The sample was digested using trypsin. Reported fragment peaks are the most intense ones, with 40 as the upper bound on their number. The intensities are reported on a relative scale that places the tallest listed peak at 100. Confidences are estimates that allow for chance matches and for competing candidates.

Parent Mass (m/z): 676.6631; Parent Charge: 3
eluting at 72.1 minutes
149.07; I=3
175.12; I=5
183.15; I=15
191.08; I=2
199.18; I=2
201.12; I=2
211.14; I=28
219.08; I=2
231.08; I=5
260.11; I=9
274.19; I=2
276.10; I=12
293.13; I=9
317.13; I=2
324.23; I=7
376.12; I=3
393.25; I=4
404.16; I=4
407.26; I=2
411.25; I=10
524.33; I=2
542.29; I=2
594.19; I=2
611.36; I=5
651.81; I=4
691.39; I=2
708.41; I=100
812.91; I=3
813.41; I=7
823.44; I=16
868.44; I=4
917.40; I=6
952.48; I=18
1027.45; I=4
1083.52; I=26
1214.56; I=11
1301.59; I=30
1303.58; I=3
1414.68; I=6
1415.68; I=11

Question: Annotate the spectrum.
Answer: 175.12: y1 +R, 274.19: y2 +V, 524.33: y4 +LH, 611.36: y5 +S, 708.41: y6 +P, 823.44: y7 +D, 952.48: y8 +E, 1083.52: y9 +M, 1214.56: y10 +M, 1301.59: y11 +S, 1414.68: y12 +I, 812.91: y14 2+ +PL, 276.10: b3 +SGM, 404.16: b4 +Q, 691.39: y6-NH3, 183.15: int PL-CO, 191.08: int SM-CO, 201.12: int IS, 211.14: int PL, 219.08: int SM, 260.11: int MQ, 317.13: int GMQ, 324.23: int PLI, 376.12: int MED

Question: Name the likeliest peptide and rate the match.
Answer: SGMQPLISMMEDPSLHVR
Match probability: 99%

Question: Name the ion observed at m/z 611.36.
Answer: The ion at m/z 611.36 is y5, corresponding to the last 5 residues (SLHVR), charge 1+.

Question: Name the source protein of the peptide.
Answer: Importin-95 (SMACR_05454, A0A8S8ZI08), residues 413 to 430.

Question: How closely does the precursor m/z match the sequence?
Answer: Since the calculated m/z is 676.6619, the error works out to +1.8 ppm.